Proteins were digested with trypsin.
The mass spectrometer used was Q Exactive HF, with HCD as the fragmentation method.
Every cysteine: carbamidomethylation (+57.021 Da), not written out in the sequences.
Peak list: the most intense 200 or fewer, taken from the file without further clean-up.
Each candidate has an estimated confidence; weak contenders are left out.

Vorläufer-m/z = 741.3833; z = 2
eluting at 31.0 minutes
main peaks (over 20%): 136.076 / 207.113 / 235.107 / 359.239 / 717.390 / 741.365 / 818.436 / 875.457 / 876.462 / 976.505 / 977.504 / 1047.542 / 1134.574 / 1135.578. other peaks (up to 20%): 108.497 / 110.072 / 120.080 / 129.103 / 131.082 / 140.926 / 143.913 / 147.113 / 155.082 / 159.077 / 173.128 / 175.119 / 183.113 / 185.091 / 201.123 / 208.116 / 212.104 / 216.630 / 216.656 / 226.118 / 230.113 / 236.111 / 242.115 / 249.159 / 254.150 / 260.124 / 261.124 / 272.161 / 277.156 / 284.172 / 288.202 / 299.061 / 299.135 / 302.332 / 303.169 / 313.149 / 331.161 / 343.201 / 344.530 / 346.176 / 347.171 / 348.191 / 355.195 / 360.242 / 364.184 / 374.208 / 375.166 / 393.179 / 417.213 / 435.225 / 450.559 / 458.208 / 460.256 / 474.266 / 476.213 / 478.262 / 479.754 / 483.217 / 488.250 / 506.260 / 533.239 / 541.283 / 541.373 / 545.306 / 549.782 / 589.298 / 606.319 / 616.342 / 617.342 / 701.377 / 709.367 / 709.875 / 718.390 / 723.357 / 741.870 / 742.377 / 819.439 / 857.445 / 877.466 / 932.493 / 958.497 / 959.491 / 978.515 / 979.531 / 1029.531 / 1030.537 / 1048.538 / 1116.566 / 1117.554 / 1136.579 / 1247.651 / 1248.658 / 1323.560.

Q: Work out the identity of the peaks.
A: y1 +R = 175.119 | y2 +I = 288.202 | y3 +A = 359.239 | y4 +D = 474.266 | y5 +A = 545.306 | y6 +A = 616.342 | y7 +T = 717.390 | y8 +T = 818.436 | y9 +G = 875.457 | y10 +T = 976.505 | y11 +A = 1047.542 | y12 +S = 1134.574 | y13 +L = 1247.651 | b2 +AY = 235.107 | b3 +L = 348.191 | b4 +S = 435.225 | b5 +A = 506.260 | y9-H2O = 857.445 | y10-H2O = 958.497 | y10-H2O^2 = 479.754 | y11-H2O = 1029.531 | y12-H2O = 1116.566 | y12-NH3 = 1117.554 | b4-H2O = 417.213 | b5-H2O = 488.250 | b6-H2O = 589.298 | a2 = 207.113 | a5 = 478.262 | SA-CO internal = 131.082 | SA internal = 159.077 | LS-CO internal = 173.128 | LS-H2O internal = 183.113 | LS internal = 201.123 | ATG-H2O internal = 212.104 | ATG internal = 230.113 | SAT-H2O internal = 242.115 | YL-CO internal = 249.159 | LSA-H2O internal = 254.150 | SAT internal = 260.124 | LSA internal = 272.161 | YL internal = 277.156 | ATGT internal = 331.161 | YLS-H2O internal = 346.176 | YLS internal = 364.184 | imm(Y) = 136.076 | a2 isotope = 208.116 | b2 isotope = 236.111 | y3 isotope = 360.242 | y6 isotope = 617.342 | y7 isotope = 718.390 | y8 isotope = 819.439 | y9 isotope = 876.462 | y9 2nd isotope = 877.466 | y10 isotope = 977.504 | y10 2nd isotope = 978.515 | y11-H2O isotope = 1030.537 | y11 isotope = 1048.538 | y12 isotope = 1135.578 | y12 2nd isotope = 1136.579 | y13 isotope = 1248.658

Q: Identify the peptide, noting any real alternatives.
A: AYLSATGTTAADAIR 99%